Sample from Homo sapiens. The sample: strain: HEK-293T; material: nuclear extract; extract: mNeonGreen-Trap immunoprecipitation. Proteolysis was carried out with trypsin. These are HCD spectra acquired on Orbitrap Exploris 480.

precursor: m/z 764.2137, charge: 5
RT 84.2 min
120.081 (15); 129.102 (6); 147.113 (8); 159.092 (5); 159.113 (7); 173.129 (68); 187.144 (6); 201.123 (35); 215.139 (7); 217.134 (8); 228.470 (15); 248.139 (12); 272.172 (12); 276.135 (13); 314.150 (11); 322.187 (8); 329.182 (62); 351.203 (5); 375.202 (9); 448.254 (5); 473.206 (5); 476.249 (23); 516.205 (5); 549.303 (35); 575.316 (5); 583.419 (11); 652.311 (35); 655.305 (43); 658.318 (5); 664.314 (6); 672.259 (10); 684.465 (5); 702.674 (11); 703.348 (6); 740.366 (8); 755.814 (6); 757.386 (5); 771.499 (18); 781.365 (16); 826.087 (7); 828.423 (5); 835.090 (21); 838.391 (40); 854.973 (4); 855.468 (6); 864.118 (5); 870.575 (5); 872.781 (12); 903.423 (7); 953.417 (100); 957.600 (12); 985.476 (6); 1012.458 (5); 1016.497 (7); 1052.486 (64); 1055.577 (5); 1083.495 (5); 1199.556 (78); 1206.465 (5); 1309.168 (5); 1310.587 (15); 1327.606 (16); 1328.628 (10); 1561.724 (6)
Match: AFSESLKRPWEDDPPNVHIIGNLPFSVSTPLIIK
Assignment confidence: very likely
Mods: none | Theoretical neutral mass: 3816.0250 Da | Precursor mass error: +1.9 ppm | Matched intensity: 16% | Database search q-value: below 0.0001 | Protein: Dimethyladenosine transferase 1, mitochondrial (TFB1M, Q8WVM0) | Protein's organism: Homo sapiens | Observed mass: 3816.032 Da
Peak labels: F immonium = 120.081, y1-18 = 129.102, y1 = 147.113, W immonium = 159.092, y3^2 = 187.144, y5 = 583.419, y6 = 684.465, b18^3 = 702.674, b19^3 = 740.366, y7 = 771.499, b13^2 = 781.365, b22^3 = 835.090, y8 = 870.575, b23^3 = 872.781, y9 = 957.600, b13 = 1561.724
Probable second peptide in the scan: SIQFVDWCPTGFK (2+), giving b2 = 201.123, b3 = 329.182, y3 = 351.203, b4 = 476.249, y5 = 549.303, b5 = 575.316, y6 = 652.311, y7 = 838.391, y8 = 953.417, y9 = 1052.486, y10 = 1199.556